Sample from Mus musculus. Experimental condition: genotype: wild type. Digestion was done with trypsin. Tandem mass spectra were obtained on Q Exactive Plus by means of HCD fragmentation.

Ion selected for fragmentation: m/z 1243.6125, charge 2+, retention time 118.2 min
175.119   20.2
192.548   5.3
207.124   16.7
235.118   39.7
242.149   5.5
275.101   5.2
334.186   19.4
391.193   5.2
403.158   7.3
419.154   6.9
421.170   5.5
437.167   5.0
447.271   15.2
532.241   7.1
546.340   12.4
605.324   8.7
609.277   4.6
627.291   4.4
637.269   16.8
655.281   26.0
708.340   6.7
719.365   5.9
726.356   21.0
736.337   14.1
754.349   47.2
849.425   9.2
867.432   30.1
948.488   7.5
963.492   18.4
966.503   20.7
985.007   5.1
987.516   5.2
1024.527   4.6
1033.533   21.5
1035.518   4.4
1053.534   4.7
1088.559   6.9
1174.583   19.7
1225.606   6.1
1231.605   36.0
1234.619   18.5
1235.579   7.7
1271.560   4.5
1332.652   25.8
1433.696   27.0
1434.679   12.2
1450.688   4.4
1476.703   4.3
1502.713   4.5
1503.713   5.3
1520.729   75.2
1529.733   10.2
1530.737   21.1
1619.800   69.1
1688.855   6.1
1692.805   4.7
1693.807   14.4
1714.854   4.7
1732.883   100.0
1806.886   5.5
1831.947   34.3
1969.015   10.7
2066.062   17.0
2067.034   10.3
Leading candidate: EYQPHVIVSTTGPNPFNTLTDR (90%)
Modifications: none; Calculated mass: 2485.2238 Da; Mass error: -5.3 ppm; Explained intensity: 85%; Cleavages seen: 15 of 21; Protein match: Alpha-adducin (Add1, Q9QYC0); Species: Mus musculus; Observed mass: 2485.210 Da
Assigned peaks:
- 1732.883: y16
- 1520.729: y14
- 1619.800: y15
- 754.349: b6
- 235.118: internal-PH
- 1231.605: y11
- 1831.947: y17
- 867.432: b7
- 1433.696: y13
- 655.281: b5
- 1332.652: y12
- 1033.533: y19^2
- 726.356: a6
- 966.503: b8
- 175.119: y1
- 1174.583: y10
- 334.186: internal-PHV
- 1234.619: prec-H2O^2
- 963.492: y8
- 2066.062: y19
- 637.269: b5-H2O
- 207.124: internal-PH-CO
- 447.271: internal-PHVI
- 736.337: b6-H2O
- 546.340: internal-PHVIV
- 1969.015: y18
- 849.425: b7-H2O
- 605.324: y5
- 948.488: b8-H2O
- 403.158: b3-H2O
- 1088.559: y20-H2O^2
- 708.340: y13-H2O^2
- 719.365: y6
- 421.170: b3
- 1503.713: y14-NH3
- 275.101: b2-H2O
- 391.193: y3
- 985.007: y18^2
- 1053.534: b9
- 1024.527: y19-H2O^2
- 1502.713: y14-H2O
- 1035.518: b9-H2O
- 627.291: a5